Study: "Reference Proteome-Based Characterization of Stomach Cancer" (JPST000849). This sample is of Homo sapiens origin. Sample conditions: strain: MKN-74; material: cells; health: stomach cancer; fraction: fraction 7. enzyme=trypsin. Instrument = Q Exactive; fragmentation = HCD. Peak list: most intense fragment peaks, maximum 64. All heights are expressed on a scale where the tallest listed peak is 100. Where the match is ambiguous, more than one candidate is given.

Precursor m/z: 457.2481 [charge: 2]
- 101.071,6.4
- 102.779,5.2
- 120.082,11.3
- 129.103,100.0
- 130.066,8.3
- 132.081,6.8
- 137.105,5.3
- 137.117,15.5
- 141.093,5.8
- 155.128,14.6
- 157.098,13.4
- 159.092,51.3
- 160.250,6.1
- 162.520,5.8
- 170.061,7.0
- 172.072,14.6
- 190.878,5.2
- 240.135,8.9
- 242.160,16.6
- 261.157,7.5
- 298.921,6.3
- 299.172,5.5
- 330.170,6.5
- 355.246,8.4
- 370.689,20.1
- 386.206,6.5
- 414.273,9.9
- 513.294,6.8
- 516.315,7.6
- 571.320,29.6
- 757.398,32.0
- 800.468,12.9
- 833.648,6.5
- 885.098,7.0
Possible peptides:
1. GVWSELSK[Label:13C(6)15N(2)] (0.99)
Theoretical neutral mass: 912.4796 Da | Error: +2.2 ppm | Bond coverage: 5 of 7 | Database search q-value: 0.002 | Residues the ladder does not order: G1-V2, S4-E5
Fragment matches: y1+ (155.13); y2+ (242.16); y3+ (355.25); y5+ (571.32); y6+ (757.40); b2+ (157.10); y1-H2O+ (137.12); y6-NH3++ (370.69); a2+ (129.10); internal SEL (330.17); imm W (159.09)